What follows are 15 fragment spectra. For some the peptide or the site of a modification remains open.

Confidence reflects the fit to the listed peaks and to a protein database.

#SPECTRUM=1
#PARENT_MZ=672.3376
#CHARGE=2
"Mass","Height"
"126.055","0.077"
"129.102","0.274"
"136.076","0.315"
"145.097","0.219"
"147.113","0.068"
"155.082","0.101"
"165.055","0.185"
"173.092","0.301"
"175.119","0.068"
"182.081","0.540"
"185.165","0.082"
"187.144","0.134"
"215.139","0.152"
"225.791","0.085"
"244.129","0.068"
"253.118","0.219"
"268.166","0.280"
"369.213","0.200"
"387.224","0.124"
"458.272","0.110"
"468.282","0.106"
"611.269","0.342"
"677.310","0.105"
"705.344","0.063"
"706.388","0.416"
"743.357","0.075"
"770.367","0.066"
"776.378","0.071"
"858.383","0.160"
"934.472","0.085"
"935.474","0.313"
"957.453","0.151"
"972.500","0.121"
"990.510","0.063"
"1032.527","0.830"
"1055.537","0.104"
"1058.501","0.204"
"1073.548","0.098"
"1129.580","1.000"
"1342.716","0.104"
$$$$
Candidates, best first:
#1 ATLTVDKSSSTAY: 99%
Ion assignments: 182.081 (y(1)), 253.118 (y(2)), 743.357 (y(7)), 858.383 (y(8)), 957.453 (y(9)), 1058.501 (y(10)), 173.092 (b(2)), 387.224 (b(4)), 990.510 (b(10)), 155.082 (b(2)-H2O), 268.166 (b(3)-H2O), 369.213 (b(4)-H2O), 468.282 (b(5)-H2O), 972.500 (b(10)-H2O), 1073.548 (b(11)-H2O), 145.097 (a(2)), 187.144 (int TL-CO), 215.139 (int TL), 244.129 (int DK), 136.076 (imm(Y))

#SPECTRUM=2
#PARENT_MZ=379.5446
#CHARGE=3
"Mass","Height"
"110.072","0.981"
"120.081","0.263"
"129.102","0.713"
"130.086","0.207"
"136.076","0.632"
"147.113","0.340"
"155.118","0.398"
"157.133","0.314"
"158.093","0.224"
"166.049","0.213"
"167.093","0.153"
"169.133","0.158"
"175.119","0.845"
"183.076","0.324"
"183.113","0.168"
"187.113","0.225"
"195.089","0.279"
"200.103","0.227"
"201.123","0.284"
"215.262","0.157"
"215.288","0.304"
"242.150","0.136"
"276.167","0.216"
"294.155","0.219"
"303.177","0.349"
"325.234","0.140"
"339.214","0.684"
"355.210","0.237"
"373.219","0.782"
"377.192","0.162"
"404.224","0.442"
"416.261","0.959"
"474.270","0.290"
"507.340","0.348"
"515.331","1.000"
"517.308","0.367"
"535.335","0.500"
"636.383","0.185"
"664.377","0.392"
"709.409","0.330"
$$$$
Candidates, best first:
#1 AQEVGHVLAGR: 99%
Ion assignments: 175.119 (y(1)), 303.177 (y(3)), 416.261 (y(4)), 515.331 (y(5)), 709.409 (y(7)), 355.210 (y(7)++), 200.103 (b(2)), 158.093 (y(1)-NH3), 183.076 (b(2)-NH3), 242.150 (int LAG), 294.155 (int VGH), 110.072 (imm(H))

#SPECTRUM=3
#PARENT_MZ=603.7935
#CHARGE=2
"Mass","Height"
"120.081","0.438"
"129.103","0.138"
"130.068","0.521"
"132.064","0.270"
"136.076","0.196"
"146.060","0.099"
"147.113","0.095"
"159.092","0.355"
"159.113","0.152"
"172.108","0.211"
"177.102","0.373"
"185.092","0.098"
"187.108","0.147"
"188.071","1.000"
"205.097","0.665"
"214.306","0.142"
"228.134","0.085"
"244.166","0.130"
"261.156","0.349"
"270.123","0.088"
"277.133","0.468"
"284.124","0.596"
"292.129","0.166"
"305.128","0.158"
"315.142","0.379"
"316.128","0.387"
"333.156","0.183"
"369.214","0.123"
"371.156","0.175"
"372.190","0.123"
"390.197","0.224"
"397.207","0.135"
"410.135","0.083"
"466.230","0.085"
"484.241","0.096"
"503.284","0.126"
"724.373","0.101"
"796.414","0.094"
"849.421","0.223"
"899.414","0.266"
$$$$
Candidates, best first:
#1 GFSPADISVQW: 65%
Ion assignments: 333.156 (y(2)), 205.097 (b(2)), 292.129 (b(3)), 316.128 (y(2)-NH3), 177.102 (a(2)), 284.124 (int PAD), 371.156 (int SPAD), 397.207 (int PADI), 484.241 (int PADIS), 120.081 (imm(F)), 159.092 (imm(W))

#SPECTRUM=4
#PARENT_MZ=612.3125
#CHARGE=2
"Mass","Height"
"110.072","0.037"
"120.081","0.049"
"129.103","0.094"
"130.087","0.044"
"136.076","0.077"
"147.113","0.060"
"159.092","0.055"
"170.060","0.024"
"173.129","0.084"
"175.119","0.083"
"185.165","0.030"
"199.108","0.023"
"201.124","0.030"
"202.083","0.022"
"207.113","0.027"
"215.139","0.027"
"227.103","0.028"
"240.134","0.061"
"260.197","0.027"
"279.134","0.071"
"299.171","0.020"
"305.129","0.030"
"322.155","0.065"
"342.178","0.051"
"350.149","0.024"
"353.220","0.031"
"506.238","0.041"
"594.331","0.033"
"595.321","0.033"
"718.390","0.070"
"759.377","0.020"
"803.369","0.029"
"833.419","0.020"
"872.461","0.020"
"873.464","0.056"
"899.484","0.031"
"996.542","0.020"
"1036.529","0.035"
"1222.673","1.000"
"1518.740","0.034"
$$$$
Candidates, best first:
#1 SFRDPAEVFR: 80%
Ion assignments: 175.119 (y(1)), 718.390 (y(6)), 833.419 (y(7)), 506.238 (b(4)), 803.369 (b(7)), 207.113 (a(2)), 120.081 (imm(F))

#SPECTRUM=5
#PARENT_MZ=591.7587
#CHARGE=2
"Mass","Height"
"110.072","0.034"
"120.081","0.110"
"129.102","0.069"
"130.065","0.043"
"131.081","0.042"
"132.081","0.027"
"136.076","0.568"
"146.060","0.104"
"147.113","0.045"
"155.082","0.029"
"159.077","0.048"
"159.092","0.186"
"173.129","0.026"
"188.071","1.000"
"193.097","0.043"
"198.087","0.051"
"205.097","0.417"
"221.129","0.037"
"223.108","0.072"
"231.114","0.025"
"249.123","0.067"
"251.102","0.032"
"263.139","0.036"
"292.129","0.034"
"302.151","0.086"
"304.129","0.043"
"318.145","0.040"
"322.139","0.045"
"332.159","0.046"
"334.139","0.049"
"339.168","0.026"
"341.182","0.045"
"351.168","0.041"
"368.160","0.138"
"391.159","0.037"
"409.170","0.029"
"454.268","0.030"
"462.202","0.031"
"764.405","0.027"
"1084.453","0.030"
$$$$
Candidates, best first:
#1 ASGYTFTSYW: 60%
Ion assignments: 205.097 (y(1)), 368.160 (y(2)), 159.077 (b(2)), 198.087 (b(3)-H2O), 462.202 (b(5)-H2O), 131.081 (a(2)), 221.129 (int TF-CO), 223.108 (int SY-CO), 231.114 (int TF-H2O), 249.123 (int TF), 251.102 (int SY), 304.129 (int GYT-H2O), 322.139 (int GYT), 409.170 (int SGYT), 120.081 (imm(F)), 136.076 (imm(Y)), 159.092 (imm(W))

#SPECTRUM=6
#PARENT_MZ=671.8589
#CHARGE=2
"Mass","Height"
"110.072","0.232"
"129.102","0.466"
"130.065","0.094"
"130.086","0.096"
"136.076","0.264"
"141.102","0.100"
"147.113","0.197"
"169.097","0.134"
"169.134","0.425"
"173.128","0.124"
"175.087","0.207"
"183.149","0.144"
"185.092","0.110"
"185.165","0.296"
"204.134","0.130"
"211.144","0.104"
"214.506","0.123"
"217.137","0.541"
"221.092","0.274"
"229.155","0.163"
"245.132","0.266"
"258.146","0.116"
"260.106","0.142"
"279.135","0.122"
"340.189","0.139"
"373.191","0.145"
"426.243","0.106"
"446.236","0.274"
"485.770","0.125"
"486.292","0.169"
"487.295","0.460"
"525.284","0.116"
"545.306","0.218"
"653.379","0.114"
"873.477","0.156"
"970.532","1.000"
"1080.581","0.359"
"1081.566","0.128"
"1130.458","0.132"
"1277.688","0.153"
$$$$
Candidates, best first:
#1 LMQPSLQVNQGK: 99%
Ion assignments: 147.113 (y(1)), 204.134 (y(2)), 446.236 (y(4)), 545.306 (y(5)), 873.477 (y(8)), 970.532 (y(9)), 485.770 (y(9)++), 245.132 (b(2)), 373.191 (b(3)), 129.102 (y(1)-H2O), 130.086 (y(1)-NH3), 1080.581 (y(10)-H2O), 1081.566 (y(10)-NH3), 217.137 (a(2)), 185.092 (int PS), 260.106 (int MQ)

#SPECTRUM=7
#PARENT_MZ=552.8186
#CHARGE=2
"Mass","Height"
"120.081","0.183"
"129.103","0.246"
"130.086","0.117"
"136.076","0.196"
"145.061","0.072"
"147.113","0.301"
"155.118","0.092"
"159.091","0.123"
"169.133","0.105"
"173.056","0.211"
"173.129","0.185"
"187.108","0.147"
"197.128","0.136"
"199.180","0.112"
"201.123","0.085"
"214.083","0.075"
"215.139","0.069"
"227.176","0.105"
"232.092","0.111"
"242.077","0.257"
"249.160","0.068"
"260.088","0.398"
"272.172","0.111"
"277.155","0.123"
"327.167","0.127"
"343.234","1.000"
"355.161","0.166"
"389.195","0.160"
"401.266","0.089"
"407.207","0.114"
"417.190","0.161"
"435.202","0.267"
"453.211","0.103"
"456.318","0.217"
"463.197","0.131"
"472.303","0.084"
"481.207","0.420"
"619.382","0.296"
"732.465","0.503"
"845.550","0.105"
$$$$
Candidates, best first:
#1 DGSILYLPVK: 99%
Ion assignments: 147.113 (y(1)), 343.234 (y(3)), 456.318 (y(4)), 619.382 (y(5)), 732.465 (y(6)), 845.550 (y(7)), 173.056 (b(2)), 260.088 (b(3)), 129.103 (y(1)-H2O), 130.086 (y(1)-NH3), 242.077 (b(3)-H2O), 355.161 (b(4)-H2O), 145.061 (a(2)), 232.092 (a(3)), 169.133 (int PV-CO), 173.129 (int SI-CO), 197.128 (int PV), 199.180 (int IL-CO), 201.123 (int SI), 227.176 (int IL), 249.160 (int LY-CO), 277.155 (int LY), 136.076 (imm(Y))

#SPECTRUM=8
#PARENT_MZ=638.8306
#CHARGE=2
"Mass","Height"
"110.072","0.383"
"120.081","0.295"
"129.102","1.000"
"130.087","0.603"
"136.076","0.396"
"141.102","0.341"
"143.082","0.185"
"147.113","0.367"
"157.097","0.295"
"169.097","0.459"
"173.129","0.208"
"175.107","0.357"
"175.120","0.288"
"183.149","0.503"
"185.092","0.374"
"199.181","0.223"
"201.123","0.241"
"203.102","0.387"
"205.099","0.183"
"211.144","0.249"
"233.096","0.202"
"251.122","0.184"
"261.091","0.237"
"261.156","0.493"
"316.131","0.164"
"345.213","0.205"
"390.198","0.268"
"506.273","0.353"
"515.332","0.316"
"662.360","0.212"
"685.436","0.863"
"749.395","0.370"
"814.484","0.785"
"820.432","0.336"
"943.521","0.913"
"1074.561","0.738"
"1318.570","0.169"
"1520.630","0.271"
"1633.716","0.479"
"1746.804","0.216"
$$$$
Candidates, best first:
#1 TTMEEGIQLVR: 99%
Ion assignments: 175.120 (y(1)), 515.332 (y(4)), 685.436 (y(6)), 814.484 (y(7)), 943.521 (y(8)), 1074.561 (y(9)), 203.102 (b(2)), 185.092 (b(2)-H2O), 316.131 (b(3)-H2O), 175.107 (a(2))

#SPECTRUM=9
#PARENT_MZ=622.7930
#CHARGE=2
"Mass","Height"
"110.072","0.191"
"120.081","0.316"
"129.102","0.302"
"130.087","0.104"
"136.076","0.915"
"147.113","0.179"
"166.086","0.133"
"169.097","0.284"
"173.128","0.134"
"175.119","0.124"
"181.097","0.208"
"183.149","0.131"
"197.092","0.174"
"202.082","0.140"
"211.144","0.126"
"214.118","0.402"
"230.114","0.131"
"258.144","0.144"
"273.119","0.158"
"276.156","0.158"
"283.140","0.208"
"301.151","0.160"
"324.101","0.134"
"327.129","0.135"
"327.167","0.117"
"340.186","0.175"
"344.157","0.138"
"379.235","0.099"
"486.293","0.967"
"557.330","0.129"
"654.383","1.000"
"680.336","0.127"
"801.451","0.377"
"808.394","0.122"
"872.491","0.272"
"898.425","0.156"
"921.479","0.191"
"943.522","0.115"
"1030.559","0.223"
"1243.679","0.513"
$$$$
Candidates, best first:
#1 LREEDTATYF: 45%
Ion assignments: 166.086 (y(1)), 898.425 (b(8)-H2O), 120.081 (imm(F)), 136.076 (imm(Y))

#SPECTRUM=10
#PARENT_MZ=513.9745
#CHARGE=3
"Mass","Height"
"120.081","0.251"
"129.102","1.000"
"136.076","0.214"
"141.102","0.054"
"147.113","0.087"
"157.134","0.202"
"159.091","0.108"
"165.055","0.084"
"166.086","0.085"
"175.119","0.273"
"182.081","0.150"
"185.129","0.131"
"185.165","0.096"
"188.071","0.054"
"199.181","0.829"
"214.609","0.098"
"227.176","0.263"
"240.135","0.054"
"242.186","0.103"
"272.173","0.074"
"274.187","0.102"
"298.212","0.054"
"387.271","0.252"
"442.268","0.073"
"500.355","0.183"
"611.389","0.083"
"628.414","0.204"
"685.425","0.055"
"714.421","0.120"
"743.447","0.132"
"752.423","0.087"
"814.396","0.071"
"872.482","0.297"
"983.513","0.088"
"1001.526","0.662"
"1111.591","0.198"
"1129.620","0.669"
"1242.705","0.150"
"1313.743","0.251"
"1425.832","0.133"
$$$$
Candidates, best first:
#1 LLALKEEDQLLVR: 99%
Ion assignments: 175.119 (y(1)), 274.187 (y(2)), 387.271 (y(3)), 500.355 (y(4)), 628.414 (y(5)), 743.447 (y(6)), 872.482 (y(7)), 1001.526 (y(8)), 1129.620 (y(9)), 1242.705 (y(10)), 1313.743 (y(11)), 227.176 (b(2)), 298.212 (b(3)), 611.389 (y(5)-NH3), 983.513 (y(8)-H2O), 199.181 (a(2)), 157.134 (int LA-CO), 185.129 (int LA), 242.186 (int LK), 442.268 (int ALKE)

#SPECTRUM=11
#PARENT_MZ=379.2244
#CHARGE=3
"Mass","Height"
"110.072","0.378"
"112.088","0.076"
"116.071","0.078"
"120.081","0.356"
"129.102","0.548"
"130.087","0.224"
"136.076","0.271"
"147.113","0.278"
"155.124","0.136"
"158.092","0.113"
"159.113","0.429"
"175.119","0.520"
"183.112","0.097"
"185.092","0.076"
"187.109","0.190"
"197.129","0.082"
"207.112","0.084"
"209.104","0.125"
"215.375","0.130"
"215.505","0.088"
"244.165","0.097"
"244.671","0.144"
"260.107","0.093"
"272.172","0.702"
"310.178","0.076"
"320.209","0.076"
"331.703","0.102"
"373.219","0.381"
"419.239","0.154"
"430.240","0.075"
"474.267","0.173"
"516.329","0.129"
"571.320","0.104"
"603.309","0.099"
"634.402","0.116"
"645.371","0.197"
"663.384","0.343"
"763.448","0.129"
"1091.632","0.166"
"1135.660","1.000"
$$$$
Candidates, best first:
#1 ILGHIQTTPR: 75%
Ion assignments: 175.119 (y(1)), 272.172 (y(2)), 373.219 (y(3)), 474.267 (y(4)), 331.703 (b(6)++), 763.448 (b(7)), 158.092 (y(1)-NH3), 516.329 (b(5)-H2O), 645.371 (b(6)-NH3), 1135.660 (precursor), 110.072 (imm(H)), 112.088 (imm(R-NH3))

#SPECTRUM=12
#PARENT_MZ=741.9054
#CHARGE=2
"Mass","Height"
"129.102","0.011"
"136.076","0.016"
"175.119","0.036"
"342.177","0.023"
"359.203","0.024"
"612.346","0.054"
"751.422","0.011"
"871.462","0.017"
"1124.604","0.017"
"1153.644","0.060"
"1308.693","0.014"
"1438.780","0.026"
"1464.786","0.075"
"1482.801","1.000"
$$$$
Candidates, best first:
#1 ISEGNTLRPGVPSR: 90%
Ion assignments: 175.119 (y(1)), 359.203 (y(3)), 612.346 (y(6)), 1153.644 (y(11)), 871.462 (b(8)), 1124.604 (b(11)), 1308.693 (b(13)), 342.177 (y(3)-NH3), 751.422 (y(7)-NH3), 1482.801 (precursor)

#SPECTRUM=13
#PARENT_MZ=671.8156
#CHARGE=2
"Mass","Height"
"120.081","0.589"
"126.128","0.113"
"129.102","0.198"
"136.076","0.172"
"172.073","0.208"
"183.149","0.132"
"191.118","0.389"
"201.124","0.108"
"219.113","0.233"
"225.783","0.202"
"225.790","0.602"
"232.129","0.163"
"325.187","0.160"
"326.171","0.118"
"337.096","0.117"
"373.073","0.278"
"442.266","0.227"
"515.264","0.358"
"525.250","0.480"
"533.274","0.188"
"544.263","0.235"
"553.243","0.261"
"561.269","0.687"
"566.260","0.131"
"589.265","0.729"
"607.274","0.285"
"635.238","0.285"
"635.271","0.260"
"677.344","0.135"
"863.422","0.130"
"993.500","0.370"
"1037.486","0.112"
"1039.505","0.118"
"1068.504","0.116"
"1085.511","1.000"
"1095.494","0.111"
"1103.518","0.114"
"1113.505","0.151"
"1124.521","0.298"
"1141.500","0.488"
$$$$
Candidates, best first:
#1 AFSSSWMNWVK: 80%
Ion assignments: 677.344 (y(5)), 863.422 (y(6)), 1037.486 (y(8)), 1124.521 (y(9)), 219.113 (b(2)), 129.102 (y(1)-H2O), 191.118 (a(2)), 120.081 (imm(F))

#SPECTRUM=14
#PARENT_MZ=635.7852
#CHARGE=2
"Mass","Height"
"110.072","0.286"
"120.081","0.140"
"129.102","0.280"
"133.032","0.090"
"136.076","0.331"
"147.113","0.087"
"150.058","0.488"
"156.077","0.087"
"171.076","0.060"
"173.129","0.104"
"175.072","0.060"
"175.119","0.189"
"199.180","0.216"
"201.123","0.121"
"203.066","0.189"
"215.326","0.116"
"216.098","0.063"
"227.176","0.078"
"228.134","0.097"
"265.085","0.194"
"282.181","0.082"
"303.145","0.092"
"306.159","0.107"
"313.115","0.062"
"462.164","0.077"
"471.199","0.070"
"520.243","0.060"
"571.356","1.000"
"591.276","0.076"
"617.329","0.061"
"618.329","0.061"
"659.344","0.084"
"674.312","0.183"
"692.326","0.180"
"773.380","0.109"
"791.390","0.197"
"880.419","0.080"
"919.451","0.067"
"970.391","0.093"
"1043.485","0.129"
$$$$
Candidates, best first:
#1 KFEDATVQSDM: 99%
Ion assignments: 150.058 (y(1)), 265.085 (y(2)), 520.243 (b(4)), 591.276 (b(5)), 692.326 (b(6)), 791.390 (b(7)), 919.451 (b(8)), 462.164 (y(4)-H2O), 674.312 (b(6)-H2O), 773.380 (b(7)-H2O), 120.081 (imm(F))

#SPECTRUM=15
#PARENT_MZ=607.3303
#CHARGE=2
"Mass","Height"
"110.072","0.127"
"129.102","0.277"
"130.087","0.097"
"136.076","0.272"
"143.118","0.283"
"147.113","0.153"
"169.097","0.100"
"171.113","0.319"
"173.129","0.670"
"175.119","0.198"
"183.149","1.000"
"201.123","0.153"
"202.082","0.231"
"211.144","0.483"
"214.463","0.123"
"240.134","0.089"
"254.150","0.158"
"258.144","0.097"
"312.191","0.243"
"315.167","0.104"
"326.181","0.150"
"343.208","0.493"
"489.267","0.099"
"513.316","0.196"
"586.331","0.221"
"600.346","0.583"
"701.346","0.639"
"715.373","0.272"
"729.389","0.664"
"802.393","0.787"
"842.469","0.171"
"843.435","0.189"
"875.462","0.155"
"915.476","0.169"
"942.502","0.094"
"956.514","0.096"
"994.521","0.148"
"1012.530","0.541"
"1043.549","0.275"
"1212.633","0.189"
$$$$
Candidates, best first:
#1 LASNLESGVPAR: 90%
Ion assignments: 175.119 (y(1)), 343.208 (y(3)), 586.331 (y(6)), 942.502 (y(9)), 326.181 (y(3)-NH3), 254.150 (b(3)-H2O)
Further peaks fit a co-eluting peptide: TVPITPDNVEK (2+, m/z 606.83): 147.113 (y(1)), 201.123 (b(2)), 489.267 (y(4)), 701.346 (y(6)), 802.393 (y(7)), 915.476 (y(8)), 1012.530 (y(9))

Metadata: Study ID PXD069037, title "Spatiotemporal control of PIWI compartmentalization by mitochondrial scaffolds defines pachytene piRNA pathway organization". The sample originates from Mus musculus. Digestion enzyme: trypsin. Spectrometer: Q Exactive. Where isotope peaks gave a fragment's charge, it was converted to its singly charged m/z.